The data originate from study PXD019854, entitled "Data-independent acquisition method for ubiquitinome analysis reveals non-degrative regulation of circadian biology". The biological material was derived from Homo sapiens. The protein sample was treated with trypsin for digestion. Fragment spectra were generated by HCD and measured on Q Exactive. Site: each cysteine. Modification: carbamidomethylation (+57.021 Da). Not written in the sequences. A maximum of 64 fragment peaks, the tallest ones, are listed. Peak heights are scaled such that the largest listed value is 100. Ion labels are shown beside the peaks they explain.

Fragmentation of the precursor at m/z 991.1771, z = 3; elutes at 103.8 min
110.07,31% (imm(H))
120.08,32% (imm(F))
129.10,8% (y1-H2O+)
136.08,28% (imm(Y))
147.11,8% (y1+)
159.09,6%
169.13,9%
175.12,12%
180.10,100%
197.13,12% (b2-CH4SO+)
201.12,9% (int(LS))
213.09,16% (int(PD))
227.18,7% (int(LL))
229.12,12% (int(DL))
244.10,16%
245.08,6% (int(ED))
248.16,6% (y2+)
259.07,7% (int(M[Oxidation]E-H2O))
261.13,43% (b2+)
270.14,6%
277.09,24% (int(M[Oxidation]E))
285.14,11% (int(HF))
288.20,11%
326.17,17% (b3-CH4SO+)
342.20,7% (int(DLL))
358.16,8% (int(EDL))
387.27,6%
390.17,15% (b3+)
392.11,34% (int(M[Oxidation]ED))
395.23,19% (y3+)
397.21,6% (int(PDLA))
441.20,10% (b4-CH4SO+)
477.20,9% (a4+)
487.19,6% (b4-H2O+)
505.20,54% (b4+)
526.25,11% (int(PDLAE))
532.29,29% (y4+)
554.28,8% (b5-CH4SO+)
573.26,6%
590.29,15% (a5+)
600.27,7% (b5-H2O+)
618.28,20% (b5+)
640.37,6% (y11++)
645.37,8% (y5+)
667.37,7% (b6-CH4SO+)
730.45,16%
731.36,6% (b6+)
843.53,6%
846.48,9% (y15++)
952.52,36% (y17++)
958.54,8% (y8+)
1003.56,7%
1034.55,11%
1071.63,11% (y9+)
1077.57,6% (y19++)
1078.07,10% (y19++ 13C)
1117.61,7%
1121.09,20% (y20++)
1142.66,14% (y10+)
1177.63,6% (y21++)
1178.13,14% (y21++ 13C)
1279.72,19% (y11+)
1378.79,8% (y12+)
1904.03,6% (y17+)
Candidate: IM[Oxidation]EDLLSSYPDLAEVHALEALIHFTK, very high, 99%
Chemical formula: C135H211N31O42S | Calculated mass: 2970.5049 Da | Matched intensity: 77% | Bond coverage: 18 of 25 | From protein: Superkiller complex protein 3 (SKIC3, Q6PGP7) | Precursor neutral mass: 2970.509 Da | Order taken from the database: I1-M2, S8-Y9, P10-D11, L12-E14, E19-L21